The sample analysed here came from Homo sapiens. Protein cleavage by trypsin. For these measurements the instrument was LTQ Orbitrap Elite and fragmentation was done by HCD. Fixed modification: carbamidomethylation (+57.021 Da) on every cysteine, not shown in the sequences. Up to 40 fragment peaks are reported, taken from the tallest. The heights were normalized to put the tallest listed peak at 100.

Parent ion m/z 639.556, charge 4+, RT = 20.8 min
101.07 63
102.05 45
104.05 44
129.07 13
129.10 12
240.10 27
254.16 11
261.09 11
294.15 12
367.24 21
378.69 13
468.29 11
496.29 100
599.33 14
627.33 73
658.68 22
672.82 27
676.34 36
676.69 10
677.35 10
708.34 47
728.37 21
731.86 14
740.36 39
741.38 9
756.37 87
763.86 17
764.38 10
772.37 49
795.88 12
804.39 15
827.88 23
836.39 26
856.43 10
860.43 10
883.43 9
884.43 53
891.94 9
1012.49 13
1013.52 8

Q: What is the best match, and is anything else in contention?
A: RPLEMEQQQAYRPEM[Oxidation]KTEM[Oxidation]K
Match probability: 0.99

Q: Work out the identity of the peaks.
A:
- b4, 496.29
- b6, 756.37
- b5, 627.33
- imm. Q, 101.07
- b7, 884.43
- y12²⁺, 772.37
- y11²⁺, 708.34
- imm. E, 102.05
- imm. M, 104.05
- y12-CH4SO²⁺, 740.36
- y11-CH4SO²⁺, 676.34
- y10²⁺, 672.82
- y13²⁺, 836.39
- y13-NH3²⁺, 827.88
- b3, 367.24
- a6, 728.37
- y12-NH3²⁺, 763.86
- y13-CH4SO²⁺, 804.39
- a5, 599.33
- b8, 1012.49
- b6²⁺, 378.69
- y2, 294.15
- y1-H2O, 129.10
- b2, 254.16
- internal-EM, 261.09
- a4, 468.29
- a7, 856.43

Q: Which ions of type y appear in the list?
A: y2, y10, y11, y12 and y13.

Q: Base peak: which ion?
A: At m/z 496.29 the ion is b4, which denotes the first 4 residues (RPLE), charge 1+.

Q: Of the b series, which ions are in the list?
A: b2, b3, b4, b5, b6, b7 and b8.

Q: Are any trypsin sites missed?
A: Yes: after K16 (1 in all).